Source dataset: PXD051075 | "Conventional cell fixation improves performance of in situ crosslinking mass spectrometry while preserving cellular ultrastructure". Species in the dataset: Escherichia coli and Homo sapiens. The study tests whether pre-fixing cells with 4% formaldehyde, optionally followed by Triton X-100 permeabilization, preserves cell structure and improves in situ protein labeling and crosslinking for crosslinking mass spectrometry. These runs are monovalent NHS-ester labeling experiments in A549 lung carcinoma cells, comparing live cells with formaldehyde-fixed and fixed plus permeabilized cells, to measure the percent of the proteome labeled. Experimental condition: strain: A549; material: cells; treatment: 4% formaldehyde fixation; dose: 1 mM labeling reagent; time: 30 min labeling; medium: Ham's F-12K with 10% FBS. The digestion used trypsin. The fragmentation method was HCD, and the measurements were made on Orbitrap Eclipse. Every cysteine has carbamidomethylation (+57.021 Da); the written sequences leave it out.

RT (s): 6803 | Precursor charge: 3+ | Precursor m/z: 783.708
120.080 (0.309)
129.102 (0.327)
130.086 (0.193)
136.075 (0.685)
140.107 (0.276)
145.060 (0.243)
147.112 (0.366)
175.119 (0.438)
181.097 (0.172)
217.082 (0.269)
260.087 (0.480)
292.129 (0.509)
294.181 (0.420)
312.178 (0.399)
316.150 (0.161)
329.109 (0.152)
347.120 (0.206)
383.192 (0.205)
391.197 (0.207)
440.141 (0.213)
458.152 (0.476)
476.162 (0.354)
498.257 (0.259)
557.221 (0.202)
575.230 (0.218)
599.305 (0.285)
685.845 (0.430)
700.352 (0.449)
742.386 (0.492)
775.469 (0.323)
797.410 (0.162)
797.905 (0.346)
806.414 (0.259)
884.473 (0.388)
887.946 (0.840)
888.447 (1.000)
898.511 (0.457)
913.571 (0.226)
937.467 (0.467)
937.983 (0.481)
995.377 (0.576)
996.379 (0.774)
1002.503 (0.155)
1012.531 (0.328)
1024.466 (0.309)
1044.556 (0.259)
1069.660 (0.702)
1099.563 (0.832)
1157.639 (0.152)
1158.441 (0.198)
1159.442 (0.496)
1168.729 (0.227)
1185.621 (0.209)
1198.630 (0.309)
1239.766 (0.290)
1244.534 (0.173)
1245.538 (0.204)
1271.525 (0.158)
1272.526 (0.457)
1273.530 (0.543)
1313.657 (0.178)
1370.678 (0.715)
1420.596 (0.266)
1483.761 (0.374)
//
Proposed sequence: SGDSEVYQLGDVSQK(+56.03)TTWHR, 90%
Modified residues: propionylation on K15; Formula: C101H153N29O36; Explained intensity: 54%; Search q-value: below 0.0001; Taxon: Homo sapiens; Neutral mass: 2348.102 Da
Fragment ions:
imm. Y 136.075
b2 145.060
y1 175.119
SE internal 217.082
b3 260.087
YQ internal 292.129
y2 312.178
SEV internal 316.150
b4-18 329.109
b4 347.120
VYQ internal 391.197
b5-18 458.152
b5 476.162
y3 498.257
b6-18 557.221
b6 575.230
y4 599.305
y11^2 685.845
y5 700.352
y12^2 742.386
y13-18^2 797.410
y13-17^2 797.905
y13^2 806.414
y6 884.473
y14^2 887.946
y14^2 13C 888.447
y7 1012.531
y8 1099.563
y9 1198.630
y10 1313.657
y11 1370.678
y12 1483.761